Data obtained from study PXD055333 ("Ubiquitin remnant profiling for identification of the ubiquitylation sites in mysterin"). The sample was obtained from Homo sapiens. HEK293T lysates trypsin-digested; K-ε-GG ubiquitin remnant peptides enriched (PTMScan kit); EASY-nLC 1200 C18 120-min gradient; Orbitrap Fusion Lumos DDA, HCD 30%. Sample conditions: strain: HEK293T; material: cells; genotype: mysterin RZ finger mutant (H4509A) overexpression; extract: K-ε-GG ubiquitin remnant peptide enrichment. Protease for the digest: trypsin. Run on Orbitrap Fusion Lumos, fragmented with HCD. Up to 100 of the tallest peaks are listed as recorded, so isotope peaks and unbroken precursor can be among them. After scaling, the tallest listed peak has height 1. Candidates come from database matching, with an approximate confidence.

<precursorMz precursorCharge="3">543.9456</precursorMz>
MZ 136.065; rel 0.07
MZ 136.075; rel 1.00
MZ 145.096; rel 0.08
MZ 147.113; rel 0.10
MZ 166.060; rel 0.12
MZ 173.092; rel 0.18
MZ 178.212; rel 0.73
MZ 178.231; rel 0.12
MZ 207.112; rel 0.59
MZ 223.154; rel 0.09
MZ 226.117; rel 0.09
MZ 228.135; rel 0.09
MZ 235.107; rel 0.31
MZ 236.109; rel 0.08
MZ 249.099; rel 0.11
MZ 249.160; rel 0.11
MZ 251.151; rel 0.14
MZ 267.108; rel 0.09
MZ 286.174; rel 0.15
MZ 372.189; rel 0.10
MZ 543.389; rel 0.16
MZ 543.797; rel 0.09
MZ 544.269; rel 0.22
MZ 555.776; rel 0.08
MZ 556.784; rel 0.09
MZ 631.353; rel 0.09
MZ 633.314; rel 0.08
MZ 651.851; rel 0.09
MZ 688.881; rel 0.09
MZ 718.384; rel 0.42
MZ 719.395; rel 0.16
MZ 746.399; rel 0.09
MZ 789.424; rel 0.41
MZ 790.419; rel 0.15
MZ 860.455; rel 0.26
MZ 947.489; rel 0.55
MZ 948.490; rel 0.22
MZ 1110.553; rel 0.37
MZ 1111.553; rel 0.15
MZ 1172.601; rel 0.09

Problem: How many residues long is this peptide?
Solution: 14 residues long.

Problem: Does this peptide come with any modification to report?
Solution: Yes. On the peptide: a diglycine remnant of ubiquitin on K11.

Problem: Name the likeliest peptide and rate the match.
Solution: YATALYSAASK(+114.04)QNK (confident, 99%)

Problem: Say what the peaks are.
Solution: 147.113 = y1, 631.353 = y4, 718.384 = y5, 789.424 = y6, 860.455 = y7, 947.489 = y8, 1110.553 = y9, 555.776 = y9(2+), 235.107 = b2, 372.189 = y3-NH3, 207.112 = a2, 145.096 = internal AT-CO, 173.092 = internal AT, 286.174 = internal TAL, 136.075 = immonium Y, 236.109 = b2 iso1, 948.490 = y8 iso1, 1111.553 = y9 iso1

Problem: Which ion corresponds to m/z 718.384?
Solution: Assignment for m/z 718.384: y5, i.e. the last 5 residues (SKQNK), charge 1+.

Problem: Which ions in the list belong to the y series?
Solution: y1, y4, y5, y6, y7, y8 and y9.

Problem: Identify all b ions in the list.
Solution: b2.